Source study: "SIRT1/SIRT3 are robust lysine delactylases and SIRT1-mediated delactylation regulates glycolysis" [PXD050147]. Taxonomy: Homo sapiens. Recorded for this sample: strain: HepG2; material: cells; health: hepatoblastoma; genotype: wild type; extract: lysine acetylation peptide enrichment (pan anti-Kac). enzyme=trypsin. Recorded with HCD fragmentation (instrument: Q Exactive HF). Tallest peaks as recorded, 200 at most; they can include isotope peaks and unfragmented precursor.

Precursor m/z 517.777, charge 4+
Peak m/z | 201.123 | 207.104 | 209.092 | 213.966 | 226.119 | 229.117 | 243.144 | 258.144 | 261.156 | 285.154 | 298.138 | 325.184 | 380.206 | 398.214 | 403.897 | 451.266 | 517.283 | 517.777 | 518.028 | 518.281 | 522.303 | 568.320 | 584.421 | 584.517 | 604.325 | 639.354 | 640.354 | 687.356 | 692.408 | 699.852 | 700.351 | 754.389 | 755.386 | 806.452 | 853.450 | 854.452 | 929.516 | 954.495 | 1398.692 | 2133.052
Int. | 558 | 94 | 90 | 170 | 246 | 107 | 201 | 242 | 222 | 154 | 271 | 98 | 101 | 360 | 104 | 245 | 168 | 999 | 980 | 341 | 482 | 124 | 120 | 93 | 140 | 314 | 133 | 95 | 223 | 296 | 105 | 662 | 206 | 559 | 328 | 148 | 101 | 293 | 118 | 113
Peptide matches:
- TGVAVNKPAEFTVDAK[Acetyl]HGGK [0.90]
Modified residues: acetylation on K16 | Molecular formula: C91H146N26O29 | Calculated mass: 2067.0749 Da | Explained intensity: 70% | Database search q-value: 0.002 | Protein: Filamin-A (FLNA, P21333) | Species: Homo sapiens | Precursor neutral mass: 2067.079 Da
Peak assignments: int. TV 201.123 | y3-18 243.144 | b3 258.144 | y3 261.156 | y8^3 285.154 | int. PAE 298.138 | y4-18 380.206 | y4 398.214 | prec^4 517.777 | prec^4 isotope 518.028 | prec^4 2nd isotope 518.281 | y5 568.320 | y17^3 604.325 | y6 639.354 | y6 isotope 640.354 | y13^2 699.852 | y13^2 isotope 700.351 | y7 754.389 | y7 isotope 755.386 | y8 853.450 | y8 isotope 854.452 | y9 954.495 | y13 1398.692